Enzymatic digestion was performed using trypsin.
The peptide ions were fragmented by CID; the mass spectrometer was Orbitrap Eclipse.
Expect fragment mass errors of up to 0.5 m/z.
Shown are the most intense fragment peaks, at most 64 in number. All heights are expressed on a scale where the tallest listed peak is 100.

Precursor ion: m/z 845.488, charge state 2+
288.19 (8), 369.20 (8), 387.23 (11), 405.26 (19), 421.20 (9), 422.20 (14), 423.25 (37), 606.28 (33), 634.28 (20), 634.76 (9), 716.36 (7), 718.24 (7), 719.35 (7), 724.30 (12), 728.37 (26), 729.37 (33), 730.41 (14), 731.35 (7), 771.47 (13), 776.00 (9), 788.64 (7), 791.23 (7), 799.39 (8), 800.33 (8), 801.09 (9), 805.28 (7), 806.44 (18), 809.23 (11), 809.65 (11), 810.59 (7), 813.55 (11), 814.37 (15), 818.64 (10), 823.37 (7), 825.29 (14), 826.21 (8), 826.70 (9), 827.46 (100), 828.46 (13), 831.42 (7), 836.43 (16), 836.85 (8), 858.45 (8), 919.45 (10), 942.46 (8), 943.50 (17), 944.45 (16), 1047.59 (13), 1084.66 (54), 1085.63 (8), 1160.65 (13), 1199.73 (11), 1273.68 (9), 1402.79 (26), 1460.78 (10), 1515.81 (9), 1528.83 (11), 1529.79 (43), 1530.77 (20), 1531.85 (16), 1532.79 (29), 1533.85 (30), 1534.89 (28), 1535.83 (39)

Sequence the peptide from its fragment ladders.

Precursor record: m/z 845.488 | charge 2+ | neutral mass 1688.961 Da.

In the y series, reading runs from the C-terminus and begins at water plus a proton (19.018):
y2 288.19: +269.17 = a gap consistent with L/I + R
y? 771.47: +483.28 = a gap, left open
y? 1084.66: +313.19 = a gap, left open
y? 1199.73: +115.07 = D
Taking the last y ion from MH+ leaves 490.24 = a gap consistent with W, or A + D, or E + G, or S + V, after taking off the terminal +304.21

b ladder from the N-terminus, baseline proton = 1.007:
b? 606.28: +605.27 = a gap consistent with D + W, after taking off the terminal +304.21
b? 806.44: +200.16 = a gap consistent with A + E, or L/I + S, or T + V
b? 919.45: +113.01 = L/I
b? 1047.59: +128.14 = Q
b? 1160.65: +113.06 = L/I
b? 1273.68: +113.03 = L/I
b? 1402.79: +129.11 = E
b? 1515.81: +113.02 = L/I
Interval from the last b ion to the full peptide (MH+ less H2O): 156.15 = R

The steps fix [gap 490.24]D[gap 200.16]LQLLELR, where a mass stands for residues that they leave open. L = Leu or Ile.

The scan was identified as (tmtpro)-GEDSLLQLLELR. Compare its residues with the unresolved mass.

- (tmtpro)-GE: calculated 490.271, observed 490.24
- SL: calculated 200.116, observed 200.16
Total: 1688.963 Da calculated, 1688.961 Da from the precursor.

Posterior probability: 99%
Annotation: 288.19 (y2), 771.47 (y6), 1084.66 (y9), 1199.73 (y10), 606.28 (b3), 806.44 (b5), 919.45 (b6), 1047.59 (b7), 1160.65 (b8), 1273.68 (b9), 1402.79 (b10), 1515.81 (b11), 836.43 (prec-H2O²⁺), 1085.63 (y9 13C)